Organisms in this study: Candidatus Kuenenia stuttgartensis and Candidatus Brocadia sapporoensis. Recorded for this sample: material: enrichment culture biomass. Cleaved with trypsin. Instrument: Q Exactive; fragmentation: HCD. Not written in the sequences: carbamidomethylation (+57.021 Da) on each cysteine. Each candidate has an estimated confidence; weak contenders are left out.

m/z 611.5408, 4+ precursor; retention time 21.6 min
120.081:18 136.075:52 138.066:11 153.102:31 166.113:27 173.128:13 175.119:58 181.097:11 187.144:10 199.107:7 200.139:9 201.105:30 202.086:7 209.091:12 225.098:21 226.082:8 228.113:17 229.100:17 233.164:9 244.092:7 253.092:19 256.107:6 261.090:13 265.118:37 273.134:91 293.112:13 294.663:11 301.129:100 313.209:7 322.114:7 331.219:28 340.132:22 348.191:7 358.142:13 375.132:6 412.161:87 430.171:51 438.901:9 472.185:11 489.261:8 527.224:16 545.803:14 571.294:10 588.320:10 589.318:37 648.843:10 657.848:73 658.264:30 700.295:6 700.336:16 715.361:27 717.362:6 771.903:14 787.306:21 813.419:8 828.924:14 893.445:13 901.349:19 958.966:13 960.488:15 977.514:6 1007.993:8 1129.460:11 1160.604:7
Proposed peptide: HYEPMENLDHSIFIEQERR (0.99)
Modifications: none
Elemental formula: C106H159N31O34S
Monoisotopic mass: 2442.1386 Da
Mass error: -1.9 ppm
Explained intensity: 88%
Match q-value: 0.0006
Taxon: Kuenenia stuttgartiensis
Precursor neutral mass: 2442.134 Da
Residues the ladder does not order: H1-Y2, F13-I14, Q16-E17
Assigned peaks: y1 175.119, y2 331.219, y2^2 166.113, y4 588.320, y4^2 294.663, y5 717.362, y7 977.514, y7^2 489.261, y8^2 545.803, y9^2 589.318, y10^2 657.848, y10^3 438.901, y11^2 715.361, y12^2 771.903, y13^2 828.924, y14^2 893.445, y15^2 958.966, b2 301.129, b3 430.171, b4 527.224, b5 658.264, b6 787.306, b7 901.349, b9 1129.460, y2-18 313.209, y4-17 571.294, y5-17 700.336, y6-17 813.419, y7-17 960.488, y9-17 1160.604, y10-18^2 648.843, b3-18 412.161, a2 273.134, internal-PM-28 201.105, internal-HS 225.098, internal-EN-18 226.082, internal-PM 229.100, internal-EN 244.092, internal-DH 253.092, internal-ME 261.090, internal-YE-28 265.118, internal-YE 293.112, internal-EPM-18 340.132, internal-SIF 348.191, internal-EPM 358.142, internal-MEN 375.132, internal-PMEN 472.185, internal-PMENLD 700.295, immonium F 120.081, immonium Y 136.075